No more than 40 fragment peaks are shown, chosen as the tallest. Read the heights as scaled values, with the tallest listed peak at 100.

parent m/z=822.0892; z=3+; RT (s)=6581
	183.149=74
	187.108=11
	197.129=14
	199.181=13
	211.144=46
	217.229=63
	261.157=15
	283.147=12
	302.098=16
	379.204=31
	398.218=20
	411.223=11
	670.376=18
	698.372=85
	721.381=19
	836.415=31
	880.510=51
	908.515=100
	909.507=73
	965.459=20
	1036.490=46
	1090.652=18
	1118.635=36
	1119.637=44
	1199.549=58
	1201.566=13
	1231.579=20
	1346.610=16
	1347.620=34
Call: QRAWGVPLPIFYAEDGTAIMTK
How sure: 90%
Other candidates: none found
PTMs: none
Calculated monoisotopic mass: 2463.2621 Da
Precursor error: -6.6 ppm
From protein: Isoleucine--tRNA ligase (ileS, Q8DVD3)
Residues: 456-477
Taxon: Streptococcus mutans
Stretches of unproven order: Q1-V6, P9-I10, G16-I19, M20-K22
Assignments: 183.149 (int PL-CO); 197.129 (int VP); 211.144 (int PL); 261.157 (int IF); 302.098 (int EDG); 379.204 (y3); 398.218 (b7 2+); 670.376 (a6); 698.372 (b6); 721.381 (y7); 836.415 (y8); 880.510 (a8); 908.515 (b8); 965.459 (y9); 1036.490 (y10); 1090.652 (a10); 1118.635 (b10); 1119.637 (b10 isotope); 1199.549 (y11); 1346.610 (y12)

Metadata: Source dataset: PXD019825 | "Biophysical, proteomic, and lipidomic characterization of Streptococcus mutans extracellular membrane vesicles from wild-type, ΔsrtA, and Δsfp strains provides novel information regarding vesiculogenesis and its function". Sample species: Streptococcus mutans serotype C. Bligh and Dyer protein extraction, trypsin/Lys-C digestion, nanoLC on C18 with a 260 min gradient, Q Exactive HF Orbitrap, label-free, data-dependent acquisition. Recorded for this sample: material: cytoplasmic membrane; medium: Terleckyj defined medium; genotype: sfp deletion. The digestion used trypsin. MS/MS acquired on Q Exactive HF.